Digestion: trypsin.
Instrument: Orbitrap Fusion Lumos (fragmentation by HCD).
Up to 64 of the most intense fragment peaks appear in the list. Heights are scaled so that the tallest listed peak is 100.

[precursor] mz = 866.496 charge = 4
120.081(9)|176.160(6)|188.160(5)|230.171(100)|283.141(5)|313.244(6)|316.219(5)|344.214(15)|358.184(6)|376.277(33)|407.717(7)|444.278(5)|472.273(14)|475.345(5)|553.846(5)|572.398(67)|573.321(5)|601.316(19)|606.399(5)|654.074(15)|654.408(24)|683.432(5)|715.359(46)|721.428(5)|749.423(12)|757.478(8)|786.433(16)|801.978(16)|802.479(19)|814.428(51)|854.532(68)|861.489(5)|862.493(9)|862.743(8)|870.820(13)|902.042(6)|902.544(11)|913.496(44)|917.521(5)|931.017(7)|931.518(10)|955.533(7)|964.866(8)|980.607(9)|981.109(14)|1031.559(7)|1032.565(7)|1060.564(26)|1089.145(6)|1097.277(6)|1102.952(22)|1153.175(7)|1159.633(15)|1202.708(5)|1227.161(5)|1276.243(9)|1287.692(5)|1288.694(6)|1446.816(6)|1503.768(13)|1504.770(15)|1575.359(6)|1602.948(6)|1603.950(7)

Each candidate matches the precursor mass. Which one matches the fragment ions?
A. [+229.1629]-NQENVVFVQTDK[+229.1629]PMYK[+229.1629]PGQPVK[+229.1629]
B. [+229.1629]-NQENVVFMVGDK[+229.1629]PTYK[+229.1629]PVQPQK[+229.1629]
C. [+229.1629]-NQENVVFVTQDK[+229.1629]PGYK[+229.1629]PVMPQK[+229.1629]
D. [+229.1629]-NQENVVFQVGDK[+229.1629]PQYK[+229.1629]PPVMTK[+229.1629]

A = [+229.1629]-NQENVVFVQTDK[+229.1629]PMYK[+229.1629]PGQPVK[+229.1629]. Matched fragment ions of the b and y series: 21 for A, 8 for B, 15 for C and 9 for D.

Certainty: 99%
Fragment matches: whole tag at 230.171, y6 at 854.532, y3 at 572.398, b5 at 814.428, b4 at 715.359, b6 at 913.496, y1 at 376.277, b7 at 1060.564, y11^3+ iso1 at 654.408, y10^2+ iso1 at 802.479, b3 at 601.316, y10^2+ at 801.978, a5 at 786.433, b1 at 344.214, b11 iso1 at 1504.770, b8 at 1159.633, y11^3+ at 654.074, y11^2+ iso1 at 981.109, b2 at 472.273, b11 at 1503.768, K[+229.1629]PMY internal at 749.423, b12^2+ iso1 at 931.518, Imm-F at 120.081, y11^2+ at 980.607, y5 at 757.478, b12^2+ at 931.017, a7 at 1032.565, y10 iso1 at 1603.950, y10 at 1602.948, b9 iso1 at 1288.694, a3 at 573.321, y7^2+ at 606.399, PGQ internal at 283.141, a2 at 444.278, b9 at 1287.692, a1 at 316.219, y4-17 at 683.432, y2 at 475.345